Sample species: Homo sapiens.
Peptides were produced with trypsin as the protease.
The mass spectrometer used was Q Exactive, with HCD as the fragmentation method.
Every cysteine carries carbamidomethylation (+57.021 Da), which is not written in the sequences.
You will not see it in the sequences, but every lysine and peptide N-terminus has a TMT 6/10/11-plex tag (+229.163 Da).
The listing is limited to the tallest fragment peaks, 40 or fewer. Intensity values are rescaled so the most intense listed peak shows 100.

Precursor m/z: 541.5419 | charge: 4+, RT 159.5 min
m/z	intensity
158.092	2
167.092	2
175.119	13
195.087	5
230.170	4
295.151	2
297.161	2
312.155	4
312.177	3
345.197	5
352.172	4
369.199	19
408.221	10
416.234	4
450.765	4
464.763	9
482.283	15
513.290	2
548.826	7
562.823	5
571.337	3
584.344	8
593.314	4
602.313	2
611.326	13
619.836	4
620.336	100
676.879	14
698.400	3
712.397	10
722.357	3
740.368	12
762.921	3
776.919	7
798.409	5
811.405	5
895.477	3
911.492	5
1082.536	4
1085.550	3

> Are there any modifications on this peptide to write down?
Nope.

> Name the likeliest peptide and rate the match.
1. DAWGRLPVDLAEELGHR (very strong, 99%)

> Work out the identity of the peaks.
y1-NH3 = 158.092; internal GH-CO = 167.092; y1 = 175.119; internal GH = 195.087; intact tag = 230.170; y2-NH3 = 295.151; y5-H2O++ = 297.161; internal PVD = 312.155; y2 = 312.177; b1 = 345.197; y3-NH3 = 352.172; y3 = 369.199; b5++ = 408.221; b2 = 416.234; b6++ = 464.763; y4 = 482.283; b7++ = 513.290; b8++ = 562.823; y5-H2O = 593.314; b3 = 602.313; y5 = 611.326; b9++ = 620.336; b10++ = 676.879; b11++ = 712.397; y6-H2O = 722.357; y6 = 740.368; b12++ = 776.919; b5-NH3 = 798.409; y7 = 811.405; b6-NH3 = 911.492

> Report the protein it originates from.
Cyclin-dependent kinase inhibitor 2A (CDKN2A, P42771), residues 108 to 124.

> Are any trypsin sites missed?
1, C-terminal to R5.